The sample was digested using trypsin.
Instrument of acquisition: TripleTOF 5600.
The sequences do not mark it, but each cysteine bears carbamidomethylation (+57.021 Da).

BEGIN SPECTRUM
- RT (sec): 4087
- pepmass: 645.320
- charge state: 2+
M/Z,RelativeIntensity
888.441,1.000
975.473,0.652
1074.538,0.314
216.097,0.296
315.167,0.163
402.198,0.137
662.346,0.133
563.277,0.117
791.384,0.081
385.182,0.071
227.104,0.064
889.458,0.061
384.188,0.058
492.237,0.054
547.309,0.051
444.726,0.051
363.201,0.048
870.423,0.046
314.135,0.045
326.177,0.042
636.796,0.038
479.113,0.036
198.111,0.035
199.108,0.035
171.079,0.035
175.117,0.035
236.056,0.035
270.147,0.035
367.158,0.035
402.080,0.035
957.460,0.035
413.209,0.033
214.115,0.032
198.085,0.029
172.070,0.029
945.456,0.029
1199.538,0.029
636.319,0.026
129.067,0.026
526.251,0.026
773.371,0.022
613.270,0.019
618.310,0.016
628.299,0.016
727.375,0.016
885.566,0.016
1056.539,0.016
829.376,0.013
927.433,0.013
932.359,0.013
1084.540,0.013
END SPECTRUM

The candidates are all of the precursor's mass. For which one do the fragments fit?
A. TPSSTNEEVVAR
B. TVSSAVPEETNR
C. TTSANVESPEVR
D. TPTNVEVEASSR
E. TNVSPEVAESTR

Select E (TNVSPEVAESTR).

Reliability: 0.99
Fragment annotation:
y8	888.441
y9	975.473
y10	1074.538
b2	216.097
b3	315.167
b4	402.198
y6	662.346
y5	563.277
y7	791.384
int PE	227.104
b4-H2O	384.188
y4	492.237
y8++	444.726
y3	363.201
y8-H2O	870.423
int SPE	314.135
precursor-NH3++	636.796
int PE-CO	199.108
y1	175.117
y9-H2O	957.460
b2-H2O	198.085
precursor-H2O++	636.319
int PEVAE	526.251
y7-H2O	773.371
b6	628.299
b7	727.375
y10-H2O	1056.539
b9	927.433